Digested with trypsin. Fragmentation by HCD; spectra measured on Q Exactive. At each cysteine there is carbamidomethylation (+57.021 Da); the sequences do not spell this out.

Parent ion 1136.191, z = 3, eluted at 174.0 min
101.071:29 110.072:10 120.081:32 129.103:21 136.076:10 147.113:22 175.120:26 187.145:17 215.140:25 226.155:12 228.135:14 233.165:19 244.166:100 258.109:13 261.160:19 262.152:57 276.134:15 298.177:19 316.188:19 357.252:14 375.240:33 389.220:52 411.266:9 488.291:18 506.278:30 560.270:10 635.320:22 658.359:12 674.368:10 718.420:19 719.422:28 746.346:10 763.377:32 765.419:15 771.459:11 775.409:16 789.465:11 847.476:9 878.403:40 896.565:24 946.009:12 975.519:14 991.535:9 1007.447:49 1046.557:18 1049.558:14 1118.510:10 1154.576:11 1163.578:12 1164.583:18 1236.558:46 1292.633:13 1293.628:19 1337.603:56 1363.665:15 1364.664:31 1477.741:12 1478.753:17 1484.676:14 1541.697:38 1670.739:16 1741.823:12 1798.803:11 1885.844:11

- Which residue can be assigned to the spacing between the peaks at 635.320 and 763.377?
  Measured gap 128.057 versus residue mass 128.059: a match to glutamine (Q).

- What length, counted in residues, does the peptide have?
  It has 32 residues.

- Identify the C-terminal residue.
  That is arginine (R).

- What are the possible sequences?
  LFQVSTLDAAMSGSLSGAEGFTTQEDQEMLSR (confidence 90%)

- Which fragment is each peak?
  101.071: immonium Q, 120.081: immonium F, 175.120: y1, 187.145: int. TL-CO, 215.140: int. TL, 228.135: int. QV, 233.165: a2, 258.109: int. QE, 261.160: b2, 262.152: y2, 276.134: int. FQ, 375.240: y3, 389.220: b3, 488.291: b4, 506.278: y4, 635.320: y5, 658.359: b6-H2O, 746.346: y6-NH3, 763.377: y6, 789.465: b7, 878.403: y7, 975.519: b9, 1007.447: y8, 1046.557: b10, 1236.558: y10, 1337.603: y11, 1484.676: y12, 1541.697: y13, 1670.739: y14, 1798.803: y16, 1885.844: y17

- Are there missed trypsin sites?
  No missed cleavages.

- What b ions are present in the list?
  b2, b3, b4, b7, b9 and b10.